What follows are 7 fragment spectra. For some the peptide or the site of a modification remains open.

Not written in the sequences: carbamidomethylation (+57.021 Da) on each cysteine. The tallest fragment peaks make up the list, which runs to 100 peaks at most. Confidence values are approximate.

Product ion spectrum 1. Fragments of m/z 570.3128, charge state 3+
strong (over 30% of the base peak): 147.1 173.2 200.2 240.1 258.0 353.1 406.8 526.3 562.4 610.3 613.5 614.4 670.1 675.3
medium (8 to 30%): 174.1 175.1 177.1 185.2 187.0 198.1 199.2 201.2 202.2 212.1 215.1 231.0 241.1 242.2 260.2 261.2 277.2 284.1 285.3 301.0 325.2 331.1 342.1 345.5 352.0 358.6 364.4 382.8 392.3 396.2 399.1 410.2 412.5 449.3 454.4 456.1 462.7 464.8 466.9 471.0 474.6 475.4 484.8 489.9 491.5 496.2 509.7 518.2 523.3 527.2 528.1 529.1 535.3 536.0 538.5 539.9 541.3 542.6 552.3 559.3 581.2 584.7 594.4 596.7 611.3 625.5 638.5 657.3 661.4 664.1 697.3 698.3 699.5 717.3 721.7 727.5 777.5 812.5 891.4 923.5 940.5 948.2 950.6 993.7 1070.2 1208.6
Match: EQLLGVQ(+0.98)QHLSNTLK (confidence 0.85); alternatively EQLLGVQQ(+0.98)HLSNTLK (confidence 0.10)
The fragments leave the site open.
Bonds covered: 10 of 14; Neutral mass: 1707.917 Da
Matched peaks for the first candidate: 240.1 = b2-H2O, 258.0 = b2, 670.1 = y12++, 613.5 = y11++, 562.4 = y5, 675.3 = y6 or b12++, 353.1 = b3-H2O, 147.1 = y1, 406.8 = y7++, 535.3 = y9++, 940.5 = y8, 812.5 = y7, 471.0 = y8++, 260.2 = y2, 523.3 = b5-H2O, 541.3 = b5, 449.3 = b8++

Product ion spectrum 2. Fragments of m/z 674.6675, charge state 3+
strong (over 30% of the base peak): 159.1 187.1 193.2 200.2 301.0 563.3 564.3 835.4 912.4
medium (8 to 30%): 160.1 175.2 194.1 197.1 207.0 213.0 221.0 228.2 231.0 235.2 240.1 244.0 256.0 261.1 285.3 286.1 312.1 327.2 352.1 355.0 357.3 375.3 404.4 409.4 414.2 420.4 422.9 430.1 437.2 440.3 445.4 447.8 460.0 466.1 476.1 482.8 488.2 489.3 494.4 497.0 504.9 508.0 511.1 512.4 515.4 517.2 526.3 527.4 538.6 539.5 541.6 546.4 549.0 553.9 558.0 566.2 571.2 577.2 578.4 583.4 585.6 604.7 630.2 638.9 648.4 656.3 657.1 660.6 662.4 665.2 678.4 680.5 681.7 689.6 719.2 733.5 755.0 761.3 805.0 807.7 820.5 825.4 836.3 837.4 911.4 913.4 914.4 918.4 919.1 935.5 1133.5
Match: SVNLTEQNSNN(+0.98)SAVPYKR (confidence 0.70); alternatively SVNLTEQN(+0.98)SNNSAVPYKR (confidence 0.10); alternatively SVNLTEQ(+0.98)NSNNSAVPYKR (confidence 0.10); alternatively SVNLTEQNSN(+0.98)NSAVPYKR (confidence 0.05)
The fragments leave the site open.
Neutral mass: 2020.981 Da
Matched peaks for the first candidate: 159.1 = a2, 563.3 = y4, 187.1 = b2, 301.0 = b3, 564.3 = y4 13C, 175.2 = y1, 805.0 = y14++, 733.5 = y6, 662.4 = y5, 414.2 = b4, 820.5 = y7, 515.4 = b5, 935.5 = y8

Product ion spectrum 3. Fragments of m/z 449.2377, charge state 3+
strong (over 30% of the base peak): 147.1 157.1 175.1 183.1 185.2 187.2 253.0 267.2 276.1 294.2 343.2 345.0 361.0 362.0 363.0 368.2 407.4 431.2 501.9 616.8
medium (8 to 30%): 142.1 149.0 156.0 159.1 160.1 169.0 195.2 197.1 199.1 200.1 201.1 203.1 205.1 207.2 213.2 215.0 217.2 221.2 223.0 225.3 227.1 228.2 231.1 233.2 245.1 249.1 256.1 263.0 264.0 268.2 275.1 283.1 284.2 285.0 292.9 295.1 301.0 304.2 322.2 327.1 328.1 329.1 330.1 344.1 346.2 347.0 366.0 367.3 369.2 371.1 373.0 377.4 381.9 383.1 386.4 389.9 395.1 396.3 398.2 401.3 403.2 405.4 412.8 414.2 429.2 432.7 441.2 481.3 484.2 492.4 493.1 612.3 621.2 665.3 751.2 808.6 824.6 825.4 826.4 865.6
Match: LTEHN(+0.98)ETILFK (confidence 0.95)
Bonds covered: 8 of 10; Neutral mass: 1344.691 Da
Matched peaks: 147.1 = y1, 294.2 = y2, 501.9 = y8++, 187.2 = a2, 407.4 = y3, 276.1 = y2-H2O, 616.8 = y10++, 481.3 = b4, 865.6 = y7, 215.0 = b2, 621.2 = y5

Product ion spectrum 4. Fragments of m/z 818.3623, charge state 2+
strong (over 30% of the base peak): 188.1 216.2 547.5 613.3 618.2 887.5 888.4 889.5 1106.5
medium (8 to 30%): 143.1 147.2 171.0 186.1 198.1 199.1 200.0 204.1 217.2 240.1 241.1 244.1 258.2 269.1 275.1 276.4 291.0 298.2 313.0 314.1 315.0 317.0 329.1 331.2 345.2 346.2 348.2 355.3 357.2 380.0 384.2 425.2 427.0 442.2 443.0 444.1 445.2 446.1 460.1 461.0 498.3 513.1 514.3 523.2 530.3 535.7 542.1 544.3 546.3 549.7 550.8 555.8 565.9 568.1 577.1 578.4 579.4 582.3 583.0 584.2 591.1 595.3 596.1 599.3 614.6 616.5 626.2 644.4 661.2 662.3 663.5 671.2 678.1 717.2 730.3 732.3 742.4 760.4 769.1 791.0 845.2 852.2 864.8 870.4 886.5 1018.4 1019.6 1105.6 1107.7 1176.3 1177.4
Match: NTDQ(+0.98)ASMPEN(+0.98)TVAQK (confidence 0.95)
Bonds covered: 9 of 14; Neutral mass: 1634.710 Da
Matched peaks: 216.2 = b2, 887.5 = y8, 618.2 = b6, 188.1 = a2, 1105.6 = y10, 546.3 = y5, 199.1 = b2-NH3, 514.3 = b5-NH3, 443.0 = b4-NH3, 331.2 = b3, 513.1 = b5-H2O, 460.1 = b4, 198.1 = b2-H2O, 1018.4 = y9, 314.1 = b3-NH3, 442.2 = b4-H2O, 147.2 = y1, 275.1 = y2, 732.3 = b7-NH3, 313.0 = b3-H2O

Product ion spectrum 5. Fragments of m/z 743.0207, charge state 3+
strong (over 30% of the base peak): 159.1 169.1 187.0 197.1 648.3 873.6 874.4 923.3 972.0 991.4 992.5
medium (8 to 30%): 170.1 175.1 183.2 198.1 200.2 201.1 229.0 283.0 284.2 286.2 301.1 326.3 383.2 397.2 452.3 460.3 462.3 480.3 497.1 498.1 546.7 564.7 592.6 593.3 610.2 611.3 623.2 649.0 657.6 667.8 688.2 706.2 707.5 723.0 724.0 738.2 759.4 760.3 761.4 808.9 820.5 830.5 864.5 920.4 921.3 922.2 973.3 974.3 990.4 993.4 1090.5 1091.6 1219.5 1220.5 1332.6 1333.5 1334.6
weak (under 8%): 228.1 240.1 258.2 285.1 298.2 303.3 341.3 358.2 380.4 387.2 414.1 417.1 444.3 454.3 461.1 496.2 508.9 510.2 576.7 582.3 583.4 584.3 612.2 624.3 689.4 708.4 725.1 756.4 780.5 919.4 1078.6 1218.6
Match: not identified
Neutral mass: 2226.040 Da

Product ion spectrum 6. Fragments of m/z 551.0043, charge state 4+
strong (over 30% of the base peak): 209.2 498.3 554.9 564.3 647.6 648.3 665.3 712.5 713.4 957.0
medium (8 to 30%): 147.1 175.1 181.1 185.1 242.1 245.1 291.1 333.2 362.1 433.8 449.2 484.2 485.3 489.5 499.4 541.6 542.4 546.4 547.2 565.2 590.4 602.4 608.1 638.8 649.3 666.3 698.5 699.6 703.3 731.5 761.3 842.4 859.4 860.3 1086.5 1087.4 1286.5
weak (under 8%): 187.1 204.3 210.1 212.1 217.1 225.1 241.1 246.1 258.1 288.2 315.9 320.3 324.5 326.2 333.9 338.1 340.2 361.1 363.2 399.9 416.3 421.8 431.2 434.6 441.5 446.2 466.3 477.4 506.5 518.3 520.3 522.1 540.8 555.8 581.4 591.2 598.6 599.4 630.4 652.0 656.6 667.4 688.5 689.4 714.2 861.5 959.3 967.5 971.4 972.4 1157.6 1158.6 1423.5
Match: HAEQERDELADEITN(+0.98)SASGK (confidence 0.90)
Bonds covered: 15 of 19; Neutral mass: 2199.988 Da
Matched peaks: 712.5 = b12++, 665.3 = y7, 647.6 = b11++, 554.9 = b9++, 498.3 = b8++, 564.3 = y6, 209.2 = b2, 291.1 = y3, 666.3 = y7 13C, 859.4 = y16-H2O++, 449.2 = y5, 590.4 = b10++, 547.2 = y11++ or y6-NH3, 181.1 = a2, 638.8 = b11-H2O++, 362.1 = y4, 761.3 = y8-NH3, 703.3 = b12-H2O++, 147.1 = y1, 333.2 = y7++, 565.2 = y6 13C, 433.8 = b7++, 466.3 = b4, 338.1 = b3, 187.1 = y2-NH3, 1423.5 = b12, 967.5 = a8, 431.2 = y5-H2O

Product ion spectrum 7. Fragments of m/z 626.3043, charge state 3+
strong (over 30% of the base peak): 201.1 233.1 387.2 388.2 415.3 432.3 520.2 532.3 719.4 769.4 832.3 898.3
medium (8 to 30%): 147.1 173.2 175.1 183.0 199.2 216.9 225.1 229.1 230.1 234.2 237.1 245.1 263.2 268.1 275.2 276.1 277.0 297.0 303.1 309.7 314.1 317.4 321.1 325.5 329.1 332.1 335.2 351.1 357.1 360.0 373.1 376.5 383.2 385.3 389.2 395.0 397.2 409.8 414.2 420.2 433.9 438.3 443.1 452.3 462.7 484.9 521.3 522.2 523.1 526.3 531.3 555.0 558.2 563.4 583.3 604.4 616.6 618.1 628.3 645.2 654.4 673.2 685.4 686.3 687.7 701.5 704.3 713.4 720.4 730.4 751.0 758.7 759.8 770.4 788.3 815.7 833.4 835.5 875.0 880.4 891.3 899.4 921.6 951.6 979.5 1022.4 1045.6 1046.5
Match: KYNPDTLFQ(+0.98)DESYKK (confidence 0.99)
Bonds covered: 11 of 14; Neutral mass: 1875.891 Da
Matched peaks: 387.2 = y9+++, 769.4 = y6, 898.3 = y7, 719.4 = b6, 832.3 = b7, 899.4 = y7 13C, 147.1 = y1, 687.7 = y11++, 275.2 = y2, 875.0 = y14++, 438.3 = y3, 833.4 = b7 13C, 309.7 = b5++, 770.4 = y6 13C, 979.5 = b8, 654.4 = y5

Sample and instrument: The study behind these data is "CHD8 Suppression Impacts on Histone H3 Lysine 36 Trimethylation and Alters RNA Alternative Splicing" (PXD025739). Sample source (organism): Homo sapiens. Conditions of this sample: strain: iPSC-derived neural progenitor line GM8330-8; material: nuclear fraction; treatment: CHD8 immunoprecipitation (antibody NB100-60418, C-terminal); extract: co-immunoprecipitate, in-gel trypsin digest. Digestion of the proteins employed trypsin. Instrument: Orbitrap Fusion (fragmentation by HCD). Fragment m/z values are accurate only to about 0.5.